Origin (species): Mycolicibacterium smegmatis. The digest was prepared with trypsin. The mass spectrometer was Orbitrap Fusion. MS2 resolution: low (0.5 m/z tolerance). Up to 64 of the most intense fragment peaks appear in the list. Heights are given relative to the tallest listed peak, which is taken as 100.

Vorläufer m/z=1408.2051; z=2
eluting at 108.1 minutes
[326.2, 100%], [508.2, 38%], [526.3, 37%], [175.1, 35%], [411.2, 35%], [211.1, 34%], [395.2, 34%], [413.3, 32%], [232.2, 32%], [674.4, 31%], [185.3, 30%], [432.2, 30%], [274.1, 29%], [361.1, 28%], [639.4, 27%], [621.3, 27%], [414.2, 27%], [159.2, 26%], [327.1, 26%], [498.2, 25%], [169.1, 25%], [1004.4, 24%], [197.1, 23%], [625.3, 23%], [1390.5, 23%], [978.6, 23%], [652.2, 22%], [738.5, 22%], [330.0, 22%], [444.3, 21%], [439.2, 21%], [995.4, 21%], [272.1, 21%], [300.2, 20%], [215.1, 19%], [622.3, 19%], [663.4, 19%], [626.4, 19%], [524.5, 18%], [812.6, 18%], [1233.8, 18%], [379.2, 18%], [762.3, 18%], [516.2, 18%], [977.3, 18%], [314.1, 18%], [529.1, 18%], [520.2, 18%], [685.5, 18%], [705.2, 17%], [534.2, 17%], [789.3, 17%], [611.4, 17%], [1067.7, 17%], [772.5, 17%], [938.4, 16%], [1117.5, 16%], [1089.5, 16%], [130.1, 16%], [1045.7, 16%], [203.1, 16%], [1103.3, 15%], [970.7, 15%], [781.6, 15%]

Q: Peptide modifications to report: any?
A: No modifications to list.

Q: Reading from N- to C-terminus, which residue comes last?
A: That is arginine (R).

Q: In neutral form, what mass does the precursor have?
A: The calculation (m/z − 1.00728) × 2 returns 2814.396 Da.

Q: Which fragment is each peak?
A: 175.1 is y1 +R; 232.2 is y2 +G; 361.1 is y3 +E; 432.2 is y4 +A; 674.4 is y6 +EL; 789.3 is y7 +D; 977.3 is y9 +GM; 1390.5 is y13; 211.1 is b2 +LP; 439.2 is b4 +VE; 526.3 is b5 +S; 639.4 is b6 +L; 738.5 is b7 +V; 215.1 is y2-NH3; 508.2 is b5-H2O; 621.3 is b6-H2O; 411.2 is a4; 611.4 is a6

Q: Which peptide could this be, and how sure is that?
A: LPVESLVSSTIALDDINAGMDELAEGR
Conf.: 99%

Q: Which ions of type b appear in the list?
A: b2, b4, b5, b6 and b7.

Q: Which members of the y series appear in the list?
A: y1, y2, y3, y4, y6, y7, y9 and y13.

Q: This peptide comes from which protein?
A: Zinc-type alcohol dehydrogenase (E subunit) AdhE (adhE1, I7F4P5), residues 328 to 354.